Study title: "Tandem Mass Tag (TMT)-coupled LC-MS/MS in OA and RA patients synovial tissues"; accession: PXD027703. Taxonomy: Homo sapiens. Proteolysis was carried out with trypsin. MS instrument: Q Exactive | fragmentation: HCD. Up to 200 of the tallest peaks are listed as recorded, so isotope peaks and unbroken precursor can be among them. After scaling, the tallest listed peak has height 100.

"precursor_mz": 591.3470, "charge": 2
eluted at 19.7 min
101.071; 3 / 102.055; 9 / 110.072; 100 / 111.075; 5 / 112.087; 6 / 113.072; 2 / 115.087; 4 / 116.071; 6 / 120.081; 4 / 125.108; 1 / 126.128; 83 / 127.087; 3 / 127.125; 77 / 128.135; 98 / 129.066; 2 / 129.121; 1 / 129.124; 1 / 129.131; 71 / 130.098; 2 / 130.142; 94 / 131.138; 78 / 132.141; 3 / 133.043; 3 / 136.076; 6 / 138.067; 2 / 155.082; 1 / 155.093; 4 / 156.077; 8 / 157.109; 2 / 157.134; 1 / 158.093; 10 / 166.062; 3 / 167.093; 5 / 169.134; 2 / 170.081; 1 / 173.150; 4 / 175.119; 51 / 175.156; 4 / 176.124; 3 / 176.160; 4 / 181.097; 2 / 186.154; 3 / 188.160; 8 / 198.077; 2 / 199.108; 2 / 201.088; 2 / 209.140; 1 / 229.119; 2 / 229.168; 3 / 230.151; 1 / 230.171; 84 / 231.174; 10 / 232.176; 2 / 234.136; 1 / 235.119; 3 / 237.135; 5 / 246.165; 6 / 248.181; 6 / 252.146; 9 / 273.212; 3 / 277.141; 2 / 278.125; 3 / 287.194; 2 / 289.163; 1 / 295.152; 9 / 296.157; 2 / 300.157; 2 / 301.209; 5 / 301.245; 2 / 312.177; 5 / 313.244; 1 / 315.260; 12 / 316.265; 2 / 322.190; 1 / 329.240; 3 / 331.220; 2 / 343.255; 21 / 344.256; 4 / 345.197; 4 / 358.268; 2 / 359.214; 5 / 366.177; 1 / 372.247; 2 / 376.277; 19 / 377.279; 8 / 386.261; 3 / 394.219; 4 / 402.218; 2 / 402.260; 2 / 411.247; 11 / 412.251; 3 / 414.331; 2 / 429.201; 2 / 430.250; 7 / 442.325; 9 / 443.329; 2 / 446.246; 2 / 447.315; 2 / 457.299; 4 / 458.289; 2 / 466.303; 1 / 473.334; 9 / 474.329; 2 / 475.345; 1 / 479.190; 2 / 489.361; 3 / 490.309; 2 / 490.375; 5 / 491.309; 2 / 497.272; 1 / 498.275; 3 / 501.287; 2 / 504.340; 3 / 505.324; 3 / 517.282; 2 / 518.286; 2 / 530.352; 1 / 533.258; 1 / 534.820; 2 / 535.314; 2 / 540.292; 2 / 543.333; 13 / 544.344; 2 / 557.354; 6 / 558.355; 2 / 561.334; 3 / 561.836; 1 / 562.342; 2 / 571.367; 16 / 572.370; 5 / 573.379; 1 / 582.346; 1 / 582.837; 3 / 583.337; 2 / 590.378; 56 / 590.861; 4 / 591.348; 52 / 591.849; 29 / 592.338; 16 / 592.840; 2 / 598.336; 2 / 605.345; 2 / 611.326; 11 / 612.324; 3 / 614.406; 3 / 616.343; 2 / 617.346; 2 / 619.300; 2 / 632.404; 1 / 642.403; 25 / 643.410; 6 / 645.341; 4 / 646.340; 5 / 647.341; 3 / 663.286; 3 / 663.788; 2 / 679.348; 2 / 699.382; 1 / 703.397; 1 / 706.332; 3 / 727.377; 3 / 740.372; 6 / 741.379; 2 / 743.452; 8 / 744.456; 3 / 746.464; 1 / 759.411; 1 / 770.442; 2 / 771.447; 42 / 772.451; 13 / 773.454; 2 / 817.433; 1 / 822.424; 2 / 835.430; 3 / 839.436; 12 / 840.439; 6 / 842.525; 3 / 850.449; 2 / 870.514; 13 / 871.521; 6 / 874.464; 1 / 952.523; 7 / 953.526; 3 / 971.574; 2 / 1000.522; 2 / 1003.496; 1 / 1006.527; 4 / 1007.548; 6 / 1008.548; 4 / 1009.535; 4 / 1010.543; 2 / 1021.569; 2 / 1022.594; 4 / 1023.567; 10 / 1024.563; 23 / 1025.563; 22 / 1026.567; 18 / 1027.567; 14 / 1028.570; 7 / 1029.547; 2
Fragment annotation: 102.055 E immonium, 110.072 H immonium, 111.075 H immonium M+1, 112.087 R-NH3 immonium, 126.128 reporter, 127.125 reporter, 128.135 reporter, 129.131 reporter, 130.142 reporter, 131.138 reporter, 132.141 reporter M+1, 157.109 y1-H2O, 158.093 y1-NH3, 175.119 y1, 176.124 y1 M+1, 201.088 internal EA, 209.140 internal VH-CO, 229.119 internal VE, 230.171 intact tag, 231.174 intact tag M+1, 232.176 intact tag M+2, 237.135 internal VH, 295.152 y2-NH3, 296.157 y2-NH3 M+1, 300.157 internal VEA, 312.177 y2, 315.260 a1, 316.265 a1 M+1, 343.255 b1, 344.256 b1 M+1, 366.177 internal EVH, 394.219 y3-NH3, 411.247 y3, 412.251 y3 M+1, 414.331 a2, 429.201 internal VEAE, 442.325 b2, 443.329 b2 M+1, 540.292 y4, 571.367 b3, 572.370 b3 M+1, 582.346 precursor-H2O(2+), 582.837 precursor-NH3(2+), 583.337 precursor-NH3(2+) M+1, 591.348 precursor(2+), 591.849 precursor(2+) M+1, 611.326 y5, 612.324 y5 M+1, 614.406 a4, 642.403 b4, 643.410 b4 M+1, 740.372 y6, 741.379 y6 M+1, 743.452 a5, 744.456 a5 M+1, 771.447 b5, 772.451 b5 M+1, 773.454 b5 M+2, 839.436 y7, 840.439 y7 M+1, 842.525 a6, 870.514 b6, 871.521 b6 M+1
Top hit: (tmt)-LVEAEVHR, 0.99
PTMs: a TMT 6/10/11-plex tag on the N-terminus | Precursor mass error: +2.3 ppm | Matched intensity: 68% | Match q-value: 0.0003 | From protein: 5'-AMP-activated protein kinase subunit gamma-1 (PRKAG1, P54619) | Precursor neutral mass: 1180.679 Da